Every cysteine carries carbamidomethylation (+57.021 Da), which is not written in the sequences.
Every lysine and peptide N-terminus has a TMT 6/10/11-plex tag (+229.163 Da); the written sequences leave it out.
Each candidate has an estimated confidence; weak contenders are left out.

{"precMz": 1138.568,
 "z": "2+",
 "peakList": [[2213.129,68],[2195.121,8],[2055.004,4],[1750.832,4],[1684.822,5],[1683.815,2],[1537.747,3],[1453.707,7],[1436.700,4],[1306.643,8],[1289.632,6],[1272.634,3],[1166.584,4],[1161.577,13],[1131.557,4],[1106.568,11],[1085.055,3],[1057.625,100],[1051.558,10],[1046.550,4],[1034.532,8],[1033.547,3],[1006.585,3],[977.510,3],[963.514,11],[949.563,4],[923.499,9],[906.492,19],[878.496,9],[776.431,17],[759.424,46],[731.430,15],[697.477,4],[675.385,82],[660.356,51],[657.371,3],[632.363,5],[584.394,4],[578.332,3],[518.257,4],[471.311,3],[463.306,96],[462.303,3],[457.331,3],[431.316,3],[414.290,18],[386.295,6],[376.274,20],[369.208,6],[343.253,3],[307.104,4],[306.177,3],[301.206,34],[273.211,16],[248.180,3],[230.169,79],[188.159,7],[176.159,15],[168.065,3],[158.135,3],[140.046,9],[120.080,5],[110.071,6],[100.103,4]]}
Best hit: ALDMVFGM(+15.99)DQFTPDSK 99%
Modified residues: oxidation on M8; Molecular formula: C95[13C]8H160N20[15N]2O31S2; Matched intensity: 68%; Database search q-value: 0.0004; Protein match: Uncharacterized protein (NEMVEDRAFT_v1g216814, A7SSK6); Location: 97-112; Taxon: Nematostella vectensis
Fragment ions:
- y1, 376.27
- y2, 463.31
- y3, 578.33
- y4, 675.39
- y5, 776.43
- y6, 923.50
- y7, 1051.56
- y8, 1166.58
- b1, 301.21
- b2, 414.29
- b4, 660.36
- b5, 759.42
- b6, 906.49
- b7, 963.51
- y4-H2O, 657.37
- y7-H2O, 1033.55
- y7-NH3, 1034.53
- y10-CH4SO, 1306.64
- y11-CH4SO, 1453.71
- y13-CH4SO, 1683.82
- b8-CH4SO, 1046.55
- b9-CH4SO, 1161.58
- b10-CH4SO, 1289.63
- b11-CH4SO, 1436.70
- b12-CH4SO, 1537.75
- a1, 273.21
- a2, 386.30
- a4, 632.36
- a5, 731.43
- a6, 878.50
- parent-CH4SO(2+), 1106.57
- imm(F), 120.08
- cleaved tag, 230.17

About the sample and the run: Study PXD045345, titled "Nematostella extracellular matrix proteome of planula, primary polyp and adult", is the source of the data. Derived from Nematostella vectensis. Digestion was done with trypsin. The instrument in this experiment was Q Exactive.